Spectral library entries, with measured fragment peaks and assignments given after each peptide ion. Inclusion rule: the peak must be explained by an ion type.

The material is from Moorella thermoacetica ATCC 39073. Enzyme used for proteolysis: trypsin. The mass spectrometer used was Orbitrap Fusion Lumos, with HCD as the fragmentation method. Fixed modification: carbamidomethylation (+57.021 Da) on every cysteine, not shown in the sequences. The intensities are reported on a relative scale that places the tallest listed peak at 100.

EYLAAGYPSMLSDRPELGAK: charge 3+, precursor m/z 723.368
136.076:32.5 Y immonium
265.119:48.3 a2
293.113:27.8 b2
388.188:22.5 b3-H2O
700.864:100.0 y13^2
782.400:12.3 y14^2
810.906:24.9 y15^2
846.426:20.5 y16^2
881.942:14.3 y17^2
972.512:26.7 y9
1085.594:14.9 y10
1303.672:18.0 y12
1400.721:44.8 y13
Probability correct: 0.90

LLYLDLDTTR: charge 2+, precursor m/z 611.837
136.076:41.9 Y immonium
175.119:26.8 y1
199.181:51.5 a2
227.175:32.3 b2
249.160:21.9 int(LY-CO)
277.155:7.8 int(LY)
377.215:15.1 y3
390.239:7.9 b3
492.244:8.0 y4
546.295:9.7 y9-H2O^2
605.327:30.2 y5
720.353:63.9 y6
833.437:50.7 y7
996.501:100.0 y8
1109.589:8.8 y9
Probability correct: 0.99

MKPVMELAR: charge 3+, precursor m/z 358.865
158.092:18.4 y1-NH3
169.134:51.0 int(PV-CO)
175.119:76.9 y1
197.129:41.4 int(PV)
229.130:28.9 y2-NH3
246.156:76.0 y2
261.091:7.6 int(ME)
325.225:7.7 int(KPV)
328.170:10.2 int(PVM)
342.217:8.5 y3-NH3
439.238:12.5 b4-NH3
457.213:6.1 int(PVME)
470.272:41.0 y4-H2O
488.283:100.0 y4
619.323:35.1 y5
718.391:14.6 y6
815.445:24.1 y7
Probability correct: 0.98

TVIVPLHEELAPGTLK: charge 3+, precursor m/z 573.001
110.072:8.9 H immonium
129.103:12.0 y1-H2O
147.113:8.5 y1
173.129:100.0 a2
185.165:17.6 int(VI-CO)
201.123:30.7 b2
213.160:6.1 int(VI)
226.119:21.2 int(APG)
249.160:5.5 y5-H2O^2
260.196:5.4 y2
515.319:20.3 y5
547.796:37.0 y10^2
586.357:7.3 y6
604.341:5.8 y11^2
643.857:7.8 y12-H2O^2
652.865:71.1 y12^2
702.401:14.1 y13^2
702.899:15.3 y13^2 iso1
758.949:7.7 y14^2
828.483:7.2 y8
957.532:15.7 y9
1094.579:9.4 y10
1304.719:9.3 y12
Probability correct: 0.99